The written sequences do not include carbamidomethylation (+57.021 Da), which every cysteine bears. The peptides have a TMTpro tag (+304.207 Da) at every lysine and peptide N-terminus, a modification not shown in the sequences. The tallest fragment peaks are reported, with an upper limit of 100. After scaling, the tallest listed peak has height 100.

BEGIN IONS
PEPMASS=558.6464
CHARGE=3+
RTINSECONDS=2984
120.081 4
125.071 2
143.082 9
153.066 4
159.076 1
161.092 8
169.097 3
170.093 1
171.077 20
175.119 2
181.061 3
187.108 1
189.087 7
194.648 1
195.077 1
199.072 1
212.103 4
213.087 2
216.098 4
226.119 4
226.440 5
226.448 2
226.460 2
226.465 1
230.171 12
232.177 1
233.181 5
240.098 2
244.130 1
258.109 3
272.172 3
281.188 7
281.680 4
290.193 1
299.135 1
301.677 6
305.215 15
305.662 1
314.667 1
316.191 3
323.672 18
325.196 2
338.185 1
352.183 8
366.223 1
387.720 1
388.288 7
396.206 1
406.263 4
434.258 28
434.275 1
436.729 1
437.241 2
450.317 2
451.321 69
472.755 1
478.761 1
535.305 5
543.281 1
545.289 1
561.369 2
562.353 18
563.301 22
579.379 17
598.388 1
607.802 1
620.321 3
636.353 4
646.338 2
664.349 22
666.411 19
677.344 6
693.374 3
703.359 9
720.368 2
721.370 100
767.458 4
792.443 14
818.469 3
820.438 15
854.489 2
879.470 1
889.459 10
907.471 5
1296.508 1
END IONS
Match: EETGVSTSQK (confident)
PTMs: only the fixed ones
Molecular formula: C58[13C]14H122N14[15N]4O26
Monoisotopic mass: 1672.9129 Da
Mass error: +2.7 ppm
Share of listed intensity explained: 74%
Cleavages seen: 9 of 9
Precursor neutral mass: 1672.917 Da
Assigned peaks:
159.08,internal TG
161.09,internal ST-28
169.10,internal VS-18
171.08,internal ST-18
187.11,internal VS
189.09,internal ST
216.10,internal SQ
226.12,internal GVS-18
244.13,internal GVS
281.68,y2-17^2+
290.19,y2^2+
305.22,whole tag
325.20,y3-17^2+
406.26,a1
434.26,b1
451.32,y1
535.31,a2
545.29,b2-18
561.37,y2-18
562.35,y2-17
563.30,b2
579.38,y2
636.35,a3
646.34,b3-18
664.35,b3
666.41,y3
693.37,a4
703.36,b4-18
721.37,b4
767.46,y4
792.44,a5
820.44,b5
854.49,y5
879.47,a6
889.46,b6-18
907.47,b6

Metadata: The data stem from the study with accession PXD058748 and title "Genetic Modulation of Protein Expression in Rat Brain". The sample comes from Rattus norvegicus. Sample details: material: whole brain. enzyme=trypsin. How were the spectra acquired? On Orbitrap Fusion, using HCD.